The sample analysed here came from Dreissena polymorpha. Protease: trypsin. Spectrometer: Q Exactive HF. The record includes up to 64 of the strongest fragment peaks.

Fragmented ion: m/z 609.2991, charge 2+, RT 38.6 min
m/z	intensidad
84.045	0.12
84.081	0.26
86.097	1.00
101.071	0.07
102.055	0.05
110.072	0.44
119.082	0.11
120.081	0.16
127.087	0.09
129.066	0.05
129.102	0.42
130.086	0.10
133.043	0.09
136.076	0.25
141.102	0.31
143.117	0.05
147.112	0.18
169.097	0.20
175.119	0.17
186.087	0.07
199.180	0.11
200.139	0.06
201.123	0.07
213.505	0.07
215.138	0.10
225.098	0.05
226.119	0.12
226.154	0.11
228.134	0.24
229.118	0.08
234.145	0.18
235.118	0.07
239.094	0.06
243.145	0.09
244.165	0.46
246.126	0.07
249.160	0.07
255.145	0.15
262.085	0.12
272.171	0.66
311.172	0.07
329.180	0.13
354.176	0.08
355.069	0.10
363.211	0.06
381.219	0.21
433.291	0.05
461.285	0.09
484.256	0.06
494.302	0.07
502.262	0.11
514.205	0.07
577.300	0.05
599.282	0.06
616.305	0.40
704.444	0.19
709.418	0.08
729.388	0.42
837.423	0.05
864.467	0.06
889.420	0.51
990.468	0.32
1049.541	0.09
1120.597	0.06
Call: GGLTC[Carbamidomethyl]LNTEPR
ID confidence: very high, 99%
Close rivals: none
PTMs: carbamidomethylation on C5
Precursor mass error: -2.8 ppm
Explained intensity: 46%
Species: Dreissena polymorpha
Fragment annotation: 84.045: immonium E-H2O | 86.097: immonium L/I | 102.055: immonium E | 133.043: immonium C(cam) | 175.119: y1+ | 200.139: a3+ | 215.138: LT internal | 228.134: b3+ | 255.145: y2-NH3+ | 262.085: TC[Carbamidomethyl] internal | 272.171: y2+ | 311.172: b4-H2O+ | 329.180: b4+ | 484.256: y4-H2O+ | 502.262: y4+ | 599.282: y5-NH3+ | 616.305: y5+ | 729.388: y6+ | 889.420: y7+ | 990.468: y8+